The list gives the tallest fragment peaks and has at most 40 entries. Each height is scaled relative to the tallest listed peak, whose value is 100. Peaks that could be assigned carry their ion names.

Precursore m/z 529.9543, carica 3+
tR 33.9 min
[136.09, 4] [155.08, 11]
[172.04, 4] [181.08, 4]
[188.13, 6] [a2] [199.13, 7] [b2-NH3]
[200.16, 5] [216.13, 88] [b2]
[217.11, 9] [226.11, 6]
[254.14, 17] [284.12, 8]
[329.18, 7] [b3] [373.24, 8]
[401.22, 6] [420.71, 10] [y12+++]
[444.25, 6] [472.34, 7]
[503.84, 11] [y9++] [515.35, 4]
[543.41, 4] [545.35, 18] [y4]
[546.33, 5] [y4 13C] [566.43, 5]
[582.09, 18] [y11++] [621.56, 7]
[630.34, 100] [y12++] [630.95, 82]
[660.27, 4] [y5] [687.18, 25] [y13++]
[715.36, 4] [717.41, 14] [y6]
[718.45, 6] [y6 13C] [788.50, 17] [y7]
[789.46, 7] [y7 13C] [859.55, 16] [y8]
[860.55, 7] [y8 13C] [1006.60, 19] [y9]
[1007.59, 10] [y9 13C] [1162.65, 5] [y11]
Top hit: TNIPGVFAAGDLREK, secure
Modified residues: none; Calculated mass: 1586.8417 Da; Mass error: -0.4 ppm; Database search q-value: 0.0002; Species: Ruminiclostridium cellulolyticum; Order not fixed by the main ion series: T1-N2, G5-V6, L12-K15

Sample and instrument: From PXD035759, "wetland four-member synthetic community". Recorded for this sample: organism: Ruminiclostridium cellulolyticum + Desulfovibrio vulgaris + Methanospirillum hungatei + Methanosaeta concilii; strain: H10 + Hildenborough + JF-1 + GP6; material: cells (quad-culture cell pellet); medium: modified VM medium with 10 g/L cellulose. The digesting enzyme was trypsin. MS2 spectra: HCD, acquired on LTQ Orbitrap Elite. Fragments were measured at unit resolution, so match them within 0.5 m/z.